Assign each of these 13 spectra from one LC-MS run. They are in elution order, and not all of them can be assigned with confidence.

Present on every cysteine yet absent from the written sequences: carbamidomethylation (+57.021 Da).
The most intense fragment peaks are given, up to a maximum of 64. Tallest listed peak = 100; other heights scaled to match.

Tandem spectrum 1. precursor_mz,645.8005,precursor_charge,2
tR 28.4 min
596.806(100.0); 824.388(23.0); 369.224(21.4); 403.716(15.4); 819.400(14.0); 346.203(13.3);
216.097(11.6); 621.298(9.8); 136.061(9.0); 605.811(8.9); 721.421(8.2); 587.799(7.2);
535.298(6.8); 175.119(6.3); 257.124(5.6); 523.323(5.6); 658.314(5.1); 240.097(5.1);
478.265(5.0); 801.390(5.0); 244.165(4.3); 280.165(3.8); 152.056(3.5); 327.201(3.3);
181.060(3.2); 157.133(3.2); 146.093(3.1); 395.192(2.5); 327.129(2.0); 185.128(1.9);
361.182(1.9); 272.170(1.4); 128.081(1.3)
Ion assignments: -
Putative IDs: no reliable match

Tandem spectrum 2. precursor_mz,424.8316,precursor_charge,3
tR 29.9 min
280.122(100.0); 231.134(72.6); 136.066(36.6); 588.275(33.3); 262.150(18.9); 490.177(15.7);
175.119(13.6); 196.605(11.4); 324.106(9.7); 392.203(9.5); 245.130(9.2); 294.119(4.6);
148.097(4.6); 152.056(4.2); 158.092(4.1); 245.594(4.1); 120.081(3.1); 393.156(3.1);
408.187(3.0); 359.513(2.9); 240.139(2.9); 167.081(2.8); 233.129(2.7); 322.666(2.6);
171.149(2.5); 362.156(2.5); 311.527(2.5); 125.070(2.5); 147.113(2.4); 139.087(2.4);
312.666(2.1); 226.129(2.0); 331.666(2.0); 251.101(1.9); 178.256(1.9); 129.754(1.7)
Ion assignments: -
Putative IDs: unknown

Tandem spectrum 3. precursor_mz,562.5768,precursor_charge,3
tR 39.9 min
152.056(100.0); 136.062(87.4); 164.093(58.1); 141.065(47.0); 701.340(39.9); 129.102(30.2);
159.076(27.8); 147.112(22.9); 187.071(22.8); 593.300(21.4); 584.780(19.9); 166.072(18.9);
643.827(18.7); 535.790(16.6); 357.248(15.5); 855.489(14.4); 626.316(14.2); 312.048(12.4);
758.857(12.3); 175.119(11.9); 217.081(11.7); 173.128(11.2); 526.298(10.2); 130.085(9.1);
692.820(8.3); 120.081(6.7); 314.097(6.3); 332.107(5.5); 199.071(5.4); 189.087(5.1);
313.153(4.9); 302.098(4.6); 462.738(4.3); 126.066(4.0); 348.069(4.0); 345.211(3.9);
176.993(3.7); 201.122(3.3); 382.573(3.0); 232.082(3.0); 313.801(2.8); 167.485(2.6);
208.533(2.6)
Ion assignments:
ion	m/z
y(1)	147.112
y(3)	357.248
y(9)++	584.780
y(11)++	692.820
b(2)	187.071
b(3)	302.098
y(1)-H2O	129.102
y(1)-NH3	130.085
y(7)-H3PO4	855.489
y(9)-H3PO4++	535.790
y(10)-H3PO4++	593.300
y(11)-H3PO4++	643.827
y(12)-H3PO4++	701.340
y(13)-H3PO4++	758.857
a(2)	159.076
internal DDT-H2O	314.097
internal DDT	332.107
Putative IDs:
#1 ADDTDSQSWRS(ph)PLK, probability 0.85
#2 ADDTDSQS(ph)WRSPLK, probability 0.10
Localization is not certain.
Mass error: -0.5 ppm
Source protein: Isoform 8 of Filamin-B (FLNB, O75369-8)
Residues: 1464-1477
Taxon: Homo sapiens
Order not shown by the fragments: A1-D2, T4-D5, S6-S11, P12-L13

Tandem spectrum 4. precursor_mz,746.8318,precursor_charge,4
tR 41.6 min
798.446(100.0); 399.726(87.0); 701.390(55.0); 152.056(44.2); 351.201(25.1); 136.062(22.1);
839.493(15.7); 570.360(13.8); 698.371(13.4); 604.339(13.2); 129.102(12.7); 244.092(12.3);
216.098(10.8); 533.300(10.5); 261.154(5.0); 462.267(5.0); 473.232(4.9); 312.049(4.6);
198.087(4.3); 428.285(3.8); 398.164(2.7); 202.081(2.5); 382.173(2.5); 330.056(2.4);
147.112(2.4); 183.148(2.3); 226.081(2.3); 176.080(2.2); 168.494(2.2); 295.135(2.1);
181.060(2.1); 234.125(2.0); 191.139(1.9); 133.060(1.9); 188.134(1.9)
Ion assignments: -
Putative IDs: unidentified

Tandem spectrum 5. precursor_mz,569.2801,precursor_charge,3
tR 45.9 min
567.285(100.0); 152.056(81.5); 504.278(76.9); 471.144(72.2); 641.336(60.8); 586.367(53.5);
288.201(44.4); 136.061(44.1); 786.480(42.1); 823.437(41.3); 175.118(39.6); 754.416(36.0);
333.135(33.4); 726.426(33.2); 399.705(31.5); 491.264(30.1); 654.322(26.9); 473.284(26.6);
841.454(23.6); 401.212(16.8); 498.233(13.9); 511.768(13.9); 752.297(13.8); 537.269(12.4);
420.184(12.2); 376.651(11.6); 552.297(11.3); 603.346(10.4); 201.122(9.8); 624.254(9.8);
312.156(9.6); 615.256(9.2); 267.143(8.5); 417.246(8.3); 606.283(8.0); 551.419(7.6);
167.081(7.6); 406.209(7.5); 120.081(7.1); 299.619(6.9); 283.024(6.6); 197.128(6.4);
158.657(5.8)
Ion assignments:
ion	m/z
y(1)	175.118
y(3)	401.212
y(5)++	333.135
y(6)	752.297
y(6)++	376.651
b(7)	641.336
b(8)	754.416
b(9)	841.454
y(6)-H3PO4	654.322
b(6)-NH3	567.285
b(9)-H2O	823.437
a(8)	726.426
Putative IDs:
#1 ARGEIGGLSLSPS(ph)PER, probability 0.90
Mass error: -0.7 ppm
Source protein: Scavenger receptor class F member 2 (SCARF2, Q96GP6)
Residues: 641-656
Taxon: Homo sapiens
Order not shown by the fragments: A1-G7, P12-S13, P14-E15

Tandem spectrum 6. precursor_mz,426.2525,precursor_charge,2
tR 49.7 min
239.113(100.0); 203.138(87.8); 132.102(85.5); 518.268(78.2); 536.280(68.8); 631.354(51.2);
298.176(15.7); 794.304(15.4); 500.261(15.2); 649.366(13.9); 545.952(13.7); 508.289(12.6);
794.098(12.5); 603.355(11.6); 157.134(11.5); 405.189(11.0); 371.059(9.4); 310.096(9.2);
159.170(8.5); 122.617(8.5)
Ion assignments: -
Putative IDs: none found

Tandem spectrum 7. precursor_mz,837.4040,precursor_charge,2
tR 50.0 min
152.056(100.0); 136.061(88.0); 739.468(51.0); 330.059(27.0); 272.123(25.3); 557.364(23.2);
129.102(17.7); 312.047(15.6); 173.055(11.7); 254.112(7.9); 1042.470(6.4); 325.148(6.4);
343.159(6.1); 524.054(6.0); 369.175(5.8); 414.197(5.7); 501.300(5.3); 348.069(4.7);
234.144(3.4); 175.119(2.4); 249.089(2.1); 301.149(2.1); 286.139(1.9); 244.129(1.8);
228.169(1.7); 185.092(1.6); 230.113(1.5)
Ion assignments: -
Putative IDs: unidentified

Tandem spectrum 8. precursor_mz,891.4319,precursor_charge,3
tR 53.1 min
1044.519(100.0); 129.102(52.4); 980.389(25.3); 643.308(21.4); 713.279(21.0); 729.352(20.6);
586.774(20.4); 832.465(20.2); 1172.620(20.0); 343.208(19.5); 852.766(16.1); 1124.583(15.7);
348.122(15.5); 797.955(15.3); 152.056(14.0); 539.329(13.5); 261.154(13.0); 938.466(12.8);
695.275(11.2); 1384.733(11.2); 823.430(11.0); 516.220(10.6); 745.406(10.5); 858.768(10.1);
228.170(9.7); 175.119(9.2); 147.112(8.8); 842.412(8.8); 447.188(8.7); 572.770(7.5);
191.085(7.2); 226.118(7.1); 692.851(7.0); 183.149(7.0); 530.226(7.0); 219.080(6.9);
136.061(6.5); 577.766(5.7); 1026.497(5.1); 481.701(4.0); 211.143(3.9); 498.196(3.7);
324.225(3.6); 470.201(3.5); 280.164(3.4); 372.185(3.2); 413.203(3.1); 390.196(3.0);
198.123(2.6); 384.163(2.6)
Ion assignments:
ion	m/z
y(1)	147.112
y(2)	261.154
y(3)	390.196
y(6)	745.406
y(9)	1044.519
y(10)	1172.620
y(14)++	797.955
b(5)	498.196
b(7)	713.279
y(1)-H2O	129.102
y(3)-H2O	372.185
y(7)-H2O	842.412
y(9)-H2O	1026.497
y(15)-H3PO4++	832.465
b(7)-H2O	695.275
b(9)-H2O++	447.188
b(10)-H3PO4	980.389
a(5)	470.201
precursor-H3PO4+++	858.768
internal PL-CO	183.149
internal PL	211.143
internal VK	228.170
internal PLL	324.225
internal PSDL	413.203
Putative IDs:
#1 TGSDHTNPTS(ph)PLLVKPSDLLEENK, probability 0.85
Mass error: -0.1 ppm
Source protein: RalBP1-associated Eps domain-containing protein 1 (REPS1, Q96D71)
Residues: 473-496
Taxon: Homo sapiens
Order not shown by the fragments: T1-H5, T6-N7, P8-S10, P11-V14, P16-D18, L19-E21

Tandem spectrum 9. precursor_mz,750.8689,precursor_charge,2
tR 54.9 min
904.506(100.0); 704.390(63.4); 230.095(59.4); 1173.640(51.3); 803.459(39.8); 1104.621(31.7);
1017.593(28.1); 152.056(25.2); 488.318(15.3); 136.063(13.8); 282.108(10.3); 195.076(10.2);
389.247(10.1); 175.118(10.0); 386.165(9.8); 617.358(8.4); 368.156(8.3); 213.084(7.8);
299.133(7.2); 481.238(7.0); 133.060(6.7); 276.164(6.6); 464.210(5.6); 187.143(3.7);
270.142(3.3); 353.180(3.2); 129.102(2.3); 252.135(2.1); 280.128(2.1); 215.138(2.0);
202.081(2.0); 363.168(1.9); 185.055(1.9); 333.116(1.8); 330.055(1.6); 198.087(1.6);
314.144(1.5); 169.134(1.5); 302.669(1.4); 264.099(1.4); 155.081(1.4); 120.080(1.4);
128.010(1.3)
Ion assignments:
ion	m/z
y(1)	175.118
y(2)	276.164
y(3)	389.247
y(4)	488.318
y(5)	617.358
y(6)	704.390
y(7)	803.459
y(8)	904.506
y(9)	1017.593
y(10)	1104.621
y(11)-H3PO4	1173.640
b(2)-NH3	213.084
b(3)-H3PO4	299.133
b(4)-H3PO4	386.165
internal LT-CO	187.143
internal LT	215.138
Putative IDs:
#1 TQS(ph)SLTVSEVLTR, probability 0.98
Mass error: -0.0 ppm
Source protein: Leucine zipper protein 1 (LUZP1, Q86V48)
Residues: 993-1005
Taxon: Homo sapiens
Order not shown by the fragments: T1-S3

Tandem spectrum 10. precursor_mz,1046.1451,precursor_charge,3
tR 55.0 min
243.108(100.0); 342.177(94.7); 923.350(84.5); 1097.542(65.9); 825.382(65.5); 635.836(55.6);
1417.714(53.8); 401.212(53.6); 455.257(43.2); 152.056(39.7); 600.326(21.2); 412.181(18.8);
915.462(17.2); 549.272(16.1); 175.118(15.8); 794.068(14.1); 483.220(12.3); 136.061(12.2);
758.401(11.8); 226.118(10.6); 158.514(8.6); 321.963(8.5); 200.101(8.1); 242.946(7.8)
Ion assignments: -
Putative IDs: no reliable match

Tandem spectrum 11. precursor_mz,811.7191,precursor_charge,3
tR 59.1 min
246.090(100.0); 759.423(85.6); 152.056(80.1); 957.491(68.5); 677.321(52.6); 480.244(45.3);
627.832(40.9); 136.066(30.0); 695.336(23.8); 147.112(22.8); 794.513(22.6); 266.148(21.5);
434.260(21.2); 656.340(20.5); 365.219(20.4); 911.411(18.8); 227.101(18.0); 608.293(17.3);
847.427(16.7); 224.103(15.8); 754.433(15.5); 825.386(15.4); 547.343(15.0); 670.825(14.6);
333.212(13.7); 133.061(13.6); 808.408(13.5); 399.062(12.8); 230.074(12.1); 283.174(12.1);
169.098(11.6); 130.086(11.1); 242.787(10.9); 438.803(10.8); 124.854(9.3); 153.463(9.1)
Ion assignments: -
Putative IDs: not identified

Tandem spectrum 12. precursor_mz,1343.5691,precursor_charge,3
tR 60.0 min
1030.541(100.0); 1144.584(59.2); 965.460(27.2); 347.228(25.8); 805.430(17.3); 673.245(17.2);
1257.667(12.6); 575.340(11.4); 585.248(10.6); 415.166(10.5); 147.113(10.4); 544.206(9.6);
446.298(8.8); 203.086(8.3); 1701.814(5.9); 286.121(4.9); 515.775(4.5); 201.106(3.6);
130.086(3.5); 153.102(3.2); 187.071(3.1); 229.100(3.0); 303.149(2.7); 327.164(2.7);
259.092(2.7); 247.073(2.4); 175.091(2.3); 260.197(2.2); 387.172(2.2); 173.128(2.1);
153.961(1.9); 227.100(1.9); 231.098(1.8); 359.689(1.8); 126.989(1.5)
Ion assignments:
ion	m/z
y(1)	147.113
y(2)	260.197
y(3)	347.228
y(4)	446.298
y(5)	575.340
y(7)	805.430
y(9)	1030.541
y(9)++	515.775
y(10)	1144.584
y(11)	1257.667
y(15)	1701.814
y(17)++	965.460
b(2)	203.086
y(1)-NH3	130.086
a(2)	175.091
internal GE	187.071
internal PM-CO	201.106
internal EP	227.100
internal PM	229.100
internal TE	231.098
internal MD	247.073
internal EE	259.092
internal PMG	286.121
internal PQT	327.164
internal EPMG	415.166
internal PMGEE	544.206
internal PQTEE	585.248
internal PMGEEE	673.245
Putative IDs:
#1 MAVES(ph)PSDSAENGQQIMDEPMGEEEINPQTEEVSIK, probability 0.65
#2 MAVESPSDS(ph)AENGQQIMDEPMGEEEINPQTEEVSIK, probability 0.15
#3 MAVESPS(ph)DSAENGQQIMDEPMGEEEINPQTEEVSIK, probability 0.15
Localization is not certain.
Source protein: Ribosomal protein S6 kinase alpha-3 (RPS6KA3, P51812)
Residues: 13-48
Taxon: Homo sapiens

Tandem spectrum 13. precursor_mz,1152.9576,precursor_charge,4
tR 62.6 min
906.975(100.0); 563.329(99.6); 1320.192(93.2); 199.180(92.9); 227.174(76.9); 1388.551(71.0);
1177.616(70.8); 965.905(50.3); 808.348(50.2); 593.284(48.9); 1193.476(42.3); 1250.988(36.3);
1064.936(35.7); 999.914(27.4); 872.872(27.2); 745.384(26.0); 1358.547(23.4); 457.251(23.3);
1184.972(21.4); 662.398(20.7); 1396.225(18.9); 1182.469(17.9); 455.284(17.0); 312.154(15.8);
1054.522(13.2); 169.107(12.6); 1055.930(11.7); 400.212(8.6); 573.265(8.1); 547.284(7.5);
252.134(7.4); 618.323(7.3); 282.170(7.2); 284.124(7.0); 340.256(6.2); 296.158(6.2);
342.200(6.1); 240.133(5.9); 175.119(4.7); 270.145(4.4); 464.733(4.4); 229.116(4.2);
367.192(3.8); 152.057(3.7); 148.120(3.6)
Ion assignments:
ion	m/z
y(1)	175.119
y(20)++	1193.476
y(21)++	1250.988
b(3)	270.145
b(4)	367.192
y(20)-NH3++	1184.972
b(3)-H2O	252.134
Putative IDs:
#1 APTPDFCRGY(ph)FDVMGQWDPPFNCSSGDFIFCCGTCGFR, probability 0.50
#2 APT(ph)PDFCRGYFDVMGQWDPPFNCSSGDFIFCCGTCGFR, probability 0.05
Localization is not certain.

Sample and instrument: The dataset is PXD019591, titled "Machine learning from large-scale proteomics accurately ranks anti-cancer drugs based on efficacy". Organism(s): Homo sapiens. Conditions of this sample: material: cancer cell line. The digesting enzyme was trypsin. Analysis was carried out on Q Exactive Plus.